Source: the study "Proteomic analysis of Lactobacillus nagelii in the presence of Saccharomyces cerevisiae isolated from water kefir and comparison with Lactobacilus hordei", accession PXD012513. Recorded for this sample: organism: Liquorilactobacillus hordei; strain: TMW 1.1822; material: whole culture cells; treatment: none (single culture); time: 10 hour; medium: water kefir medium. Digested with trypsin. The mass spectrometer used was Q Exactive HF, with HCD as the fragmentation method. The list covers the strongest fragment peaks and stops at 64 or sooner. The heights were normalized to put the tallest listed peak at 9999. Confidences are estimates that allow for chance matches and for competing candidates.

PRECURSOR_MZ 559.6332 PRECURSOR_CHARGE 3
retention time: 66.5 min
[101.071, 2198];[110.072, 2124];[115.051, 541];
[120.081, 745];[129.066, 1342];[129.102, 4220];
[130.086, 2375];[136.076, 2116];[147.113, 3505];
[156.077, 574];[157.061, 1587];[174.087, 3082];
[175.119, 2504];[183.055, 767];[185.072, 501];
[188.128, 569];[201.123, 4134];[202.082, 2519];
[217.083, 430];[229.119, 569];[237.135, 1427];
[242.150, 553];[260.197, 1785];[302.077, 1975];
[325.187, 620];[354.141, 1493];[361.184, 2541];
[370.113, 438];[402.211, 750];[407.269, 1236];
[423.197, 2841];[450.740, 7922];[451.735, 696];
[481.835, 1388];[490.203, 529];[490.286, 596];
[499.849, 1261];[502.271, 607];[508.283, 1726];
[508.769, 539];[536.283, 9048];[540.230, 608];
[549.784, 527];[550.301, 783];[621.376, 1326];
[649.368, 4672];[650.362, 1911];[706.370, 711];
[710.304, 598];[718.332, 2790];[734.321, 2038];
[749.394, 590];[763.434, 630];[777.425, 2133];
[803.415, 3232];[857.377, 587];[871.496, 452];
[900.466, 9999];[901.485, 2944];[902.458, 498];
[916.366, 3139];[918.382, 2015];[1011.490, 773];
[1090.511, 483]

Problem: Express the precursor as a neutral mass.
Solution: First m/z − 1.00728, then × 3: 1675.878 Da.

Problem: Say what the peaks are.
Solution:
ion	m/z
y1	147.113
y2	260.197
y4	490.286
y7	803.415
y7²⁺	402.211
y8	900.466
y8²⁺	450.740
b2	237.135
b4	423.197
b5	536.283
b6	649.368
b6²⁺	325.187
b7	777.425
y1-H2O	129.102
y1-NH3	130.086
y9-NH3	1011.490
a6	621.376
internal SE	217.083
internal LQ	242.150
internal PPSEE	540.230
imm Q	101.071
imm H	110.072

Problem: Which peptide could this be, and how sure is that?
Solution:
1. HVGELLQPPSEETLK (near certain, 99%)

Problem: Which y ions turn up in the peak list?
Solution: y1, y2, y4, y7 and y8.

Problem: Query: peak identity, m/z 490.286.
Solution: m/z 490.286 is y4: the last 4 residues (ETLK), charge 1+.

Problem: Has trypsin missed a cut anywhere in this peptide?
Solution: No missed sites.

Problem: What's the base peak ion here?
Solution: At m/z 900.466: y8, corresponding to the last 8 residues (PPSEETLK), charge 1+.